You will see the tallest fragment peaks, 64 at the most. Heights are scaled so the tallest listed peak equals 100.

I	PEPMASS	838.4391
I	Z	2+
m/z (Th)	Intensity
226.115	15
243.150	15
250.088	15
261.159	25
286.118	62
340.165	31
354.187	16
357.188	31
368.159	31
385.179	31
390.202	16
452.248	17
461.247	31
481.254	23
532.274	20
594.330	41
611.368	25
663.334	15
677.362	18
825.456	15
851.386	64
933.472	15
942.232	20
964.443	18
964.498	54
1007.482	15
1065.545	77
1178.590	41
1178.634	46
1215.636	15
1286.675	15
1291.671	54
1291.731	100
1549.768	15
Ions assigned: 261.159 y2 +NK; 390.202 y3 +E; 532.274 y5 +AA; 851.386 y8 +TSM; 1065.545 y10 +TI; 1178.590 y11 +L; 1291.671 y12 +I; 286.118 b4; 385.179 b5 +V; 1215.636 b13; 1286.675 b14 +A; 368.159 b5-NH3; 594.330 b7-NH3; 357.188 a5
Top candidate: NGGGVILTITSMAAENK
ID confidence: 99%
Modified residues: none
Elemental formula: C70H122N20O25S
Monoisotopic mass: 1674.8611 Da
Precursor mass error: +1.5 ppm
Intensity explained: 50%
Protein: 7alpha-hydroxysteroid dehydrogenase (hdhA, P0AET9)
Residues: 136-152
Residues whose order the peaks leave open: N1-G4, T8-I9, T10-M12, N16-K17

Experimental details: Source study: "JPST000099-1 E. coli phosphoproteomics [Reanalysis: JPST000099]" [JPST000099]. Species: Escherichia coli. The sample: extract: phosphopeptide enrichment. Proteins were cut into peptides with trypsin. Which instrument? TripleTOF 5600.